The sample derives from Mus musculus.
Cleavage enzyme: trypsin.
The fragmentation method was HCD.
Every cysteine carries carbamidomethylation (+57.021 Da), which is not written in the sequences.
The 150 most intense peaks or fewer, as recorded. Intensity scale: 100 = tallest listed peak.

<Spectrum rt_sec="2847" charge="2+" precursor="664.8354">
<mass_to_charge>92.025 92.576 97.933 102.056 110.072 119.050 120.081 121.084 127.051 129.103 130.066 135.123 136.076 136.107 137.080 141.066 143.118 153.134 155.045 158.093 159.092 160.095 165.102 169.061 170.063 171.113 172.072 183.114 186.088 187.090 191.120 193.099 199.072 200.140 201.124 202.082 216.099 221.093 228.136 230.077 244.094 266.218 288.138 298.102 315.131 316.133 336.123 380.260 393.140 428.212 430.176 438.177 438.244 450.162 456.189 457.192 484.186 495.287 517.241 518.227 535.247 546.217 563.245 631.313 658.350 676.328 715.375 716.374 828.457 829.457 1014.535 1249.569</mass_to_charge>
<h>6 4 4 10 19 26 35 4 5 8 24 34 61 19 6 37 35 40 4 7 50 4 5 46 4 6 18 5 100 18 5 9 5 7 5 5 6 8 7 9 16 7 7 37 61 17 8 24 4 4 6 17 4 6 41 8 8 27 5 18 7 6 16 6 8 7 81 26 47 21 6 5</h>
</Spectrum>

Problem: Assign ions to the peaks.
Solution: {"153.13": "y1 +K[Label:13C(6)]", "266.22": "y2 +I", "380.26": "y3 +N", "495.29": "y4 +D", "658.35": "y5 +Y", "715.38": "y6 +G", "828.46": "y7 +L", "1014.54": "y8 +W", "186.09": "b2 +AN", "315.13": "b3 +E", "135.12": "y1-H2O", "136.11": "y1-NH3", "169.06": "b2-NH3", "298.10": "b3-NH3", "484.19": "b4-NH3", "158.09": "a2", "143.12": "internal LG-CO", "171.11": "internal LG", "193.10": "internal GY-CO", "200.14": "internal NI-CO", "202.08": "internal DN-CO", "216.10": "internal NE-CO", "221.09": "internal GY", "228.14": "internal NI", "230.08": "internal DN", "244.09": "internal NE", "336.12": "internal GYD", "393.14": "internal YDN", "430.18": "internal NEW", "450.16": "internal GYDN", "102.06": "Imm-E", "136.08": "Imm-Y", "159.09": "Imm-W", "137.08": "Imm-Y M+1", "160.10": "Imm-W M+1", "170.06": "b2-NH3 M+1", "187.09": "b2 M+1", "316.13": "b3 M+1", "716.37": "y6 M+1", "829.46": "y7 M+1"}

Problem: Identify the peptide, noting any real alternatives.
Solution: ANEWLGYDNIK[Label:13C(6)] (confidence 99%)

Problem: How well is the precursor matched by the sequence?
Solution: The calculated value is m/z 664.8325, and the resulting error is +4.4 ppm.

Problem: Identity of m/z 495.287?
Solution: The peak at m/z 495.287 is the ion y4, which here means the last 4 residues (DNIK), charge 1+.

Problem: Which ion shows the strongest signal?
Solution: mz=186.088; ion=b2; description=the first 2 residues (AN), charge 1+